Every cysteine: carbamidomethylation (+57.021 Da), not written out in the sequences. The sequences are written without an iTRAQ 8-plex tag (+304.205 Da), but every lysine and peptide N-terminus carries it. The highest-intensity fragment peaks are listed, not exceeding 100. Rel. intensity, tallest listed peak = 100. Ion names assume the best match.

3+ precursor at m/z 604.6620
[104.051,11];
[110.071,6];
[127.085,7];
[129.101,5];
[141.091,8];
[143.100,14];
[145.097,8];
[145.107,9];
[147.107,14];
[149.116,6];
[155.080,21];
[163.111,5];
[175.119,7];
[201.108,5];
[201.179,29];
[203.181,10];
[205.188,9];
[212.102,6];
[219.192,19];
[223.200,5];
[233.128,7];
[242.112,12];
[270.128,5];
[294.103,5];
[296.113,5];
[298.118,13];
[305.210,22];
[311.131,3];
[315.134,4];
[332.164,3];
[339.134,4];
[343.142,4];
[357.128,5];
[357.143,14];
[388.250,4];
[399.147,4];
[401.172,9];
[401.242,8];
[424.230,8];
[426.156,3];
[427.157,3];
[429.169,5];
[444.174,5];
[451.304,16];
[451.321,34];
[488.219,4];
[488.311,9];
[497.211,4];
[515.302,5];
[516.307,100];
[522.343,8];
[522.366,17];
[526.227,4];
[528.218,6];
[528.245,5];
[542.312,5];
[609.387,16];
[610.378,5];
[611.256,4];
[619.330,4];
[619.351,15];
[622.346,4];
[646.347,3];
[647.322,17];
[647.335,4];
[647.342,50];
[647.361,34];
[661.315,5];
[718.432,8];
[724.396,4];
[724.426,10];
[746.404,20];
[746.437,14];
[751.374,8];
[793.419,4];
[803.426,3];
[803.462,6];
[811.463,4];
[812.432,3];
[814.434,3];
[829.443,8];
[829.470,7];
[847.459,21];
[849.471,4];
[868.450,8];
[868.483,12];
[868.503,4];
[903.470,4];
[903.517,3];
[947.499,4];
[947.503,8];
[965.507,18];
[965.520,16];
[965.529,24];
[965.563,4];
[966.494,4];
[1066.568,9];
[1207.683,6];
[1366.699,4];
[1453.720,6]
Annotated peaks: 451.321 y1 +K | 609.387 y3 +SA | 724.426 y4 +D | 868.483 y6 +GS | 965.520 y7 +P | 1066.568 y8 +T | 516.307 b2 +PN | 647.342 b3 +M | 746.404 b4 +V | 847.459 b5 +T | 947.503 y7-H2O | 829.443 b5-H2O | 488.311 a2 | 619.351 a3 | 242.112 int PGS | 332.164 int MVT | 357.143 int PGSD | 444.174 int PGSDS | 104.051 immonium M
Peptide call: PNMVTPGSDSAK
Confidence: 99%
Mods: only the fixed ones
Chemical formula: C63[13C]14H130N20[15N]2O25S
Error: -3.7 ppm
Bond coverage: 8 of 11
Order not shown by the fragments: P1-N2, G7-S8, S10-A11

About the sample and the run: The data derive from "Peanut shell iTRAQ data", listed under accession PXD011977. Sample species: Arachis hypogaea. Sample conditions: run type: fraction series; material: shell; extract: high-pH reversed-phase peptide fraction; itraq channels: mixed treatment conditions. The digest was prepared with trypsin. What were the spectra measured on? TripleTOF 5600.